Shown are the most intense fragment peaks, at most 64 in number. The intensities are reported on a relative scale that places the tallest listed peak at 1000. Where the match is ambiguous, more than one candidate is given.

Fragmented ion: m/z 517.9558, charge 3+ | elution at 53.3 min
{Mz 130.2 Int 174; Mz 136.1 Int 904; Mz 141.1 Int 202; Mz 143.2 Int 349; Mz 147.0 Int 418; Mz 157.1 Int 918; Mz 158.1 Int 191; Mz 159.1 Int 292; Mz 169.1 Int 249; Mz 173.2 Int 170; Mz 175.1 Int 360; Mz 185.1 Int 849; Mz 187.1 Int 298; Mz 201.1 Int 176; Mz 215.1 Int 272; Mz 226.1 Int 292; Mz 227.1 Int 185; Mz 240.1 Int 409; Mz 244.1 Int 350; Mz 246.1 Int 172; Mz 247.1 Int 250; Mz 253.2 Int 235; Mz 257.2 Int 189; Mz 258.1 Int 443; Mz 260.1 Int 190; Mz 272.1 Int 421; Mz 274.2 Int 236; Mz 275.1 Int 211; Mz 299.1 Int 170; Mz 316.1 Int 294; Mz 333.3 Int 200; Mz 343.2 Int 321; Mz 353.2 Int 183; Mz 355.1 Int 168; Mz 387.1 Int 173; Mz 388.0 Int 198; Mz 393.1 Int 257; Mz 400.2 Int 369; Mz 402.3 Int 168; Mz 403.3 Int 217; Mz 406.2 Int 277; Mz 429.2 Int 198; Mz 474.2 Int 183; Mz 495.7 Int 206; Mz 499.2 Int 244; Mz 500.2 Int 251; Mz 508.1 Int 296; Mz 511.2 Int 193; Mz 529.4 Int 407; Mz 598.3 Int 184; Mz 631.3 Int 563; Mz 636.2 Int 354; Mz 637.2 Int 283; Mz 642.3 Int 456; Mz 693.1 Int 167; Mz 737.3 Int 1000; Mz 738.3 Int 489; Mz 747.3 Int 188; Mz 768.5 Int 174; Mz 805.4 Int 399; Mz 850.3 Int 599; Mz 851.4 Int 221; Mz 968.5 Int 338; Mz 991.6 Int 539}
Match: LKQDVYYLEKPR
ID confidence: very high, 99%
Could also be: nothing close
Modifications: none
Chemical formula: C72H114N18O20
Error: -0.1 ppm
Cleavages seen: 7 of 11
From protein: Phosphotransferase RcsD (rcsD, P39838)
Species: Escherichia coli
Precursor neutral mass: 1550.846 Da
Residues whose order the peaks leave open: L1-V5
Fragment matches: 136.1 immonium Y; 157.1 y_1-18; 175.1 y_1; 272.1 y_2; 353.2 b_3-17; 400.2 y_3; 403.3 y_6^2; 529.4 y_4; 642.3 y_5; 747.3 b_6; 805.4 y_6; 968.5 y_7

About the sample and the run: Sample origin: Escherichia coli. Peptides were produced with trypsin as the protease. The peptides were measured on Orbitrap Fusion Lumos. Fragments were measured at unit resolution, so match them within 0.5 m/z.